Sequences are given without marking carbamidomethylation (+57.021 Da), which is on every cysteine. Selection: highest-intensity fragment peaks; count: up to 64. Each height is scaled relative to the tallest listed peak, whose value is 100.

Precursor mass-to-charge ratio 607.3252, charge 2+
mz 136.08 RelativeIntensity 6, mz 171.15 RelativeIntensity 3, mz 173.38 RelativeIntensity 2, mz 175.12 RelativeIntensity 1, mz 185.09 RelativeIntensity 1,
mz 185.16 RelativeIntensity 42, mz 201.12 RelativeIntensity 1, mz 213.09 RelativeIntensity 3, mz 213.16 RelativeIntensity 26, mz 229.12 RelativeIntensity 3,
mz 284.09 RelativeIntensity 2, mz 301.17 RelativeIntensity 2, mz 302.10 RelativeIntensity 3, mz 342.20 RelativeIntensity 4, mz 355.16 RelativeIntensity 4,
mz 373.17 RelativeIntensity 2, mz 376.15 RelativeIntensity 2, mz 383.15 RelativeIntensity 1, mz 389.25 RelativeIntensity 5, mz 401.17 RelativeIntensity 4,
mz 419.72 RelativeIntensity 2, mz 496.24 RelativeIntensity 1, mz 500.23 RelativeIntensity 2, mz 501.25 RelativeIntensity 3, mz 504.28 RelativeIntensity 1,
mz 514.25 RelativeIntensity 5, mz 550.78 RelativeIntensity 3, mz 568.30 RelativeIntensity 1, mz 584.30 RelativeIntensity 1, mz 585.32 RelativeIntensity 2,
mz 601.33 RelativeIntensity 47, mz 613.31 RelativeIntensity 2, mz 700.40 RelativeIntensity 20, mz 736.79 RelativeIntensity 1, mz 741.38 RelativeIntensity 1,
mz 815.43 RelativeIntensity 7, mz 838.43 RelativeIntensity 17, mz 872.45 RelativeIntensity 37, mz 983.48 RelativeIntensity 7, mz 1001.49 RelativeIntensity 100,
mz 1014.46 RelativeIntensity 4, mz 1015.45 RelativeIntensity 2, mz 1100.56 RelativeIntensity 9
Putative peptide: IVQ[+0.9840]GDVPDTLR, probability 99%
Modifications: deamidation on Q3; Calculated mass: 1212.6350 Da; Matched intensity: 86%; Backbone bonds with an ion: 9 of 10; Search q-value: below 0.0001; Precursor neutral mass: 1212.636 Da; Stretches of unproven order: T9-L10
Fragment matches:
mz 136.08 RelativeIntensity 6 label unassigned, mz 171.15 RelativeIntensity 3 label unassigned, mz 173.38 RelativeIntensity 2 label unassigned, mz 175.12 RelativeIntensity 1 label y1, mz 185.09 RelativeIntensity 1 label int(PD-CO),
mz 185.16 RelativeIntensity 42 label a2, mz 201.12 RelativeIntensity 1 label int(VQ[+0.9840]-CO), mz 213.09 RelativeIntensity 3 label int(PD), mz 213.16 RelativeIntensity 26 label b2, mz 229.12 RelativeIntensity 3 label int(VQ[+0.9840]),
mz 284.09 RelativeIntensity 2 label unassigned, mz 301.17 RelativeIntensity 2 label y5++, mz 302.10 RelativeIntensity 3 label int(Q[+0.9840]GD), mz 342.20 RelativeIntensity 4 label b3, mz 355.16 RelativeIntensity 4 label unassigned,
mz 373.17 RelativeIntensity 2 label unassigned, mz 376.15 RelativeIntensity 2 label unassigned, mz 383.15 RelativeIntensity 1 label unassigned, mz 389.25 RelativeIntensity 5 label y3, mz 401.17 RelativeIntensity 4 label int(VQ[+0.9840]GD),
mz 419.72 RelativeIntensity 2 label unassigned, mz 496.24 RelativeIntensity 1 label b5-H2O, mz 500.23 RelativeIntensity 2 label unassigned, mz 501.25 RelativeIntensity 3 label y9++, mz 504.28 RelativeIntensity 1 label y4,
mz 514.25 RelativeIntensity 5 label b5, mz 550.78 RelativeIntensity 3 label y10++, mz 568.30 RelativeIntensity 1 label unassigned, mz 584.30 RelativeIntensity 1 label y5-NH3, mz 585.32 RelativeIntensity 2 label unassigned,
mz 601.33 RelativeIntensity 47 label y5, mz 613.31 RelativeIntensity 2 label unassigned, mz 700.40 RelativeIntensity 20 label y6, mz 736.79 RelativeIntensity 1 label unassigned, mz 741.38 RelativeIntensity 1 label unassigned,
mz 815.43 RelativeIntensity 7 label y7, mz 838.43 RelativeIntensity 17 label unassigned, mz 872.45 RelativeIntensity 37 label y8, mz 983.48 RelativeIntensity 7 label y9-H2O, mz 1001.49 RelativeIntensity 100 label y9,
mz 1014.46 RelativeIntensity 4 label unassigned, mz 1015.45 RelativeIntensity 2 label unassigned, mz 1100.56 RelativeIntensity 9 label y10

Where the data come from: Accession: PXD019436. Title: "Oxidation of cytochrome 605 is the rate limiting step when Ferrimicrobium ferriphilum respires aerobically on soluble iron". The sample analysed here came from Ferrimicrobium acidiphilum DSM 19497. Sample conditions: strain: DSM 19497; material: cells. Cleaved with trypsin. Instrument used: Orbitrap Fusion. Fragmentation used: HCD.